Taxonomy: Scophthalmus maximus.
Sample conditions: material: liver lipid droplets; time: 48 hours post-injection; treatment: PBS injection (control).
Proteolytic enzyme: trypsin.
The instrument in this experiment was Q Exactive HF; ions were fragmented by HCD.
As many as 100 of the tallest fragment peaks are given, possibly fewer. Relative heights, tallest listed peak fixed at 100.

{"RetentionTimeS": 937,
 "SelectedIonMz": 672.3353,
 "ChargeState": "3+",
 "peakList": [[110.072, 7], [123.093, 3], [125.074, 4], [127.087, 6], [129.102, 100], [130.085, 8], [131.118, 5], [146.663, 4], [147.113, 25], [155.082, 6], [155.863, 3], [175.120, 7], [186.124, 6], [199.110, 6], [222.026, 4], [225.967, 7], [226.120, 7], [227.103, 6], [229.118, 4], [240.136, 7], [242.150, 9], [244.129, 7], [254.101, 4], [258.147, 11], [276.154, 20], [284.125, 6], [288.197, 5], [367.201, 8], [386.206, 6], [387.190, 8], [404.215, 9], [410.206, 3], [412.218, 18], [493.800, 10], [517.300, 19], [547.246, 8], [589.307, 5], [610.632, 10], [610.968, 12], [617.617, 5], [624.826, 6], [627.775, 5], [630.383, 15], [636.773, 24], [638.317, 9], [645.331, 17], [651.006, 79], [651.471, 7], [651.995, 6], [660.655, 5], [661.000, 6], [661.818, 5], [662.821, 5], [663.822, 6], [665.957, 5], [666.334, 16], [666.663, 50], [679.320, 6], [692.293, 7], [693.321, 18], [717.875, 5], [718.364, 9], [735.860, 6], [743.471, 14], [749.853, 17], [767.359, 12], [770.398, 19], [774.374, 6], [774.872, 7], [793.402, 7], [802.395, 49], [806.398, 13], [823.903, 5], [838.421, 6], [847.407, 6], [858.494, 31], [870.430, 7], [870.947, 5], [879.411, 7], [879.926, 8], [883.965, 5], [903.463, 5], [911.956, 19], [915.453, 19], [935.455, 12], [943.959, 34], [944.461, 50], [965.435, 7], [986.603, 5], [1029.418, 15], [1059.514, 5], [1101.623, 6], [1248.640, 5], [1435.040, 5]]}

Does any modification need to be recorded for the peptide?
Yes. To report: oxidation on M8.

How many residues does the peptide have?
Its length is 17 residues.

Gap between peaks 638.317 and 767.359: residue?
The gap is 129.042, which matches glutamate (E), residue mass 129.043.

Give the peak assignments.
147.113 = y1, 276.154 = y2, 404.215 = y3, 517.300 = y4, 630.383 = y5, 743.471 = y6, 858.494 = y7, 986.603 = y8, 493.800 = y8++, 1101.623 = y9, 1248.640 = y10, 624.826 = y10++, 802.395 = y13++, 915.453 = y15++, 610.632 = y15+++, 943.959 = y16++, 186.124 = b2, 412.218 = b4, 638.317 = b6, 767.359 = b7, 1029.418 = b9, 636.773 = b11++, 693.321 = b12++, 749.853 = b13++, 806.398 = b14++, 870.430 = b15++, 129.102 = y1-H2O, 130.085 = y1-NH3, 258.147 = y2-H2O, 386.206 = y3-H2O, 387.190 = y3-NH3, 770.398 = y13-CH4SO++, 793.402 = y13-H2O++, 911.956 = y16-CH4SO++, 935.455 = y16-NH3++, 627.775 = b11-H2O++, 651.006 = prec-CH4SO+++, 666.334 = prec-H2O+++, 666.663 = prec-NH3+++, 127.087 = internal-GP-CO, 155.082 = internal-GP, 227.103 = internal-PE, 229.118 = internal-DI, 242.150 = internal-LQ, 244.129 = internal-DK, 284.125 = internal-GPE, 610.968 = y15+++ isotope, 944.461 = y16++ isotope

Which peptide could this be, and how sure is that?
KGPEPEEM[Oxidation]DKDIILQEK, probability 99%